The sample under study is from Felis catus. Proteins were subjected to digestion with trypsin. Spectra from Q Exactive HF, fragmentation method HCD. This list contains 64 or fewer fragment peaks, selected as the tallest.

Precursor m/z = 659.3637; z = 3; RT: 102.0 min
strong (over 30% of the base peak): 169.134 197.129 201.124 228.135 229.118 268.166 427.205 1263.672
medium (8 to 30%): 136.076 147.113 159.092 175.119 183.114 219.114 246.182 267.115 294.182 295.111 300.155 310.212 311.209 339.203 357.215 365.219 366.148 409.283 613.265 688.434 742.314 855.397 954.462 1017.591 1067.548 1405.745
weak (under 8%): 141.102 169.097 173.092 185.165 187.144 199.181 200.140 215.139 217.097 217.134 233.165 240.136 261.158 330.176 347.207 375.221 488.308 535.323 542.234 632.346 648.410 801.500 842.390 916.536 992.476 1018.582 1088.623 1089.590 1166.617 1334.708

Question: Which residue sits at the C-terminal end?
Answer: R, arginine.

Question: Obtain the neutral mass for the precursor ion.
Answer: (m/z − 1.00728) × 3 = 1975.069 Da.

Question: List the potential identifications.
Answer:
1. GGLFPVAAPVLVIEADHDR: 99%

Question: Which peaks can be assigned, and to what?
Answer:
ion	m/z
y1	175.119
y3	427.205
y4	542.234
y5	613.265
y6	742.314
y7	855.397
y8	954.462
y9	1067.548
y10	1166.617
y11	1263.672
y12	1334.708
y13	1405.745
b3	228.135
a3	200.140
internal AAP	240.136
internal PVA	268.166
internal PVL	310.212
internal PVAA	339.203
internal PVLV	409.283
internal PVAAPV	535.323
Probable second peptide in the scan: DLATDLSLIEVK/2 at m/z 658.87, with y1 147.113, b2 229.118, y2 246.182, b3 300.155, y4 488.308, y8 916.536, y10 1088.623